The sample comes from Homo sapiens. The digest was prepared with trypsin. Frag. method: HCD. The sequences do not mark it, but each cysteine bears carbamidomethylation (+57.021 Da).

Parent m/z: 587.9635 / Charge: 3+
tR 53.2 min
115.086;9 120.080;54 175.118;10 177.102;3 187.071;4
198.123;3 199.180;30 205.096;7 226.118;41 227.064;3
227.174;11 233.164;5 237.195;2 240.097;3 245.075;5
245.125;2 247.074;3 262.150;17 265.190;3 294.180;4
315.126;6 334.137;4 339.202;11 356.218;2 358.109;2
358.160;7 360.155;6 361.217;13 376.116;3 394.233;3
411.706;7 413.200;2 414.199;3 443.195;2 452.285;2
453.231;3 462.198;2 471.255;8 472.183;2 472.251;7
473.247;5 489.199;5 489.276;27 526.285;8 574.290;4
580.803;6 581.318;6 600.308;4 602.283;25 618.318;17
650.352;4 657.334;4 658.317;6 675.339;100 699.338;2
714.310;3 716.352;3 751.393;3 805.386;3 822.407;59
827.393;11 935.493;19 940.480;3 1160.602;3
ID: LLEDMPQIFGEQVSR (0.99)
Modifications: none; Precursor mass error: -4.6 ppm; Matched intensity: 87%; Bonds covered: 12 of 14; Measured neutral mass: 1760.869 Da
Peak assignments: 120.080 = F immonium, 175.118 = y1, 177.102 = int. FG-28, 187.071 = int. GE, 198.123 = int. PQ-28, 199.180 = a2, 205.096 = int. FG, 226.118 = int. PQ, 227.064 = int. ED-18, 227.174 = b2, 245.075 = int. ED, 245.125 = y2-17, 247.074 = int. DM, 262.150 = y2, 315.126 = int. GEQ, 334.137 = int. FGE, 339.202 = int. PQI, 356.218 = b3, 358.160 = int. LED, 361.217 = y3, 376.116 = int. EDM, 411.706 = y7^2+, 414.199 = int. GEQV, 453.231 = b4-18, 462.198 = int. FGEQ, 472.183 = int. DMPQ, 472.251 = y4-17, 489.199 = int. LEDM, 489.276 = y4, 574.290 = a5, 580.803 = y10^2+, 600.308 = y5-18, 602.283 = b5, 618.318 = y5, 657.334 = y6-18, 658.317 = y6-17, 675.339 = y6, 699.338 = b6, 805.386 = y7-17, 822.407 = y7, 827.393 = b7, 935.493 = y8, 940.480 = b8, 1160.602 = y10